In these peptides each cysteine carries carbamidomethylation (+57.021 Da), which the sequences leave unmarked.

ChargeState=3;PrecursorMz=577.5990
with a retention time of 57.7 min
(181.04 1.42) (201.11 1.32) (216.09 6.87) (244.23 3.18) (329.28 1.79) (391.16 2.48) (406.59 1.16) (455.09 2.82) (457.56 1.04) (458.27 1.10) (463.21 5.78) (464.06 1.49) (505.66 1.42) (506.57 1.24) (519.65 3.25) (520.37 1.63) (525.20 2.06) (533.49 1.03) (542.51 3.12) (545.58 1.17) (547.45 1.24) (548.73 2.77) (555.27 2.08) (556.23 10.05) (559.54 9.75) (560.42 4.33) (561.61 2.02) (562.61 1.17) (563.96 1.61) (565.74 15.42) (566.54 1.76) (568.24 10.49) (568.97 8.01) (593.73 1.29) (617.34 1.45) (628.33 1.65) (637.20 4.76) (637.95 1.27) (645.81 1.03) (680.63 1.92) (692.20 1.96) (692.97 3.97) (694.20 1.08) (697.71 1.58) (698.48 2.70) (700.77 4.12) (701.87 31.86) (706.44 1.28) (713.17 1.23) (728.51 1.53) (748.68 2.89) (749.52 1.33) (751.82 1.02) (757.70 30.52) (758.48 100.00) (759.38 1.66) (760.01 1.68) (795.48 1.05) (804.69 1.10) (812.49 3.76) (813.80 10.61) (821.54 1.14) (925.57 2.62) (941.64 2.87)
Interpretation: SQIEETESDFDR(+10)EK(+8)
Assignment confidence: 60%
Measured neutral mass: 1729.775 Da
Fragment assignments: 216.09: b2, 548.73: y13(3+), 637.20: y10(2+), 692.97: y11-H2O(2+), 701.87: y11(2+), 758.48: y12(2+), 813.80: y13-H2O(2+) or y13-NH3(2+)

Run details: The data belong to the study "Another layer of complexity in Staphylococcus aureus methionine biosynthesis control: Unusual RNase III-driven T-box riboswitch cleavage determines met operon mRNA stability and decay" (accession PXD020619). The sample comes from Staphylococcus aureus subsp. aureus str. Newman. Proteins were cut into peptides with trypsin. Fragmented using CID. Fragment m/z values are accurate only to about 0.5.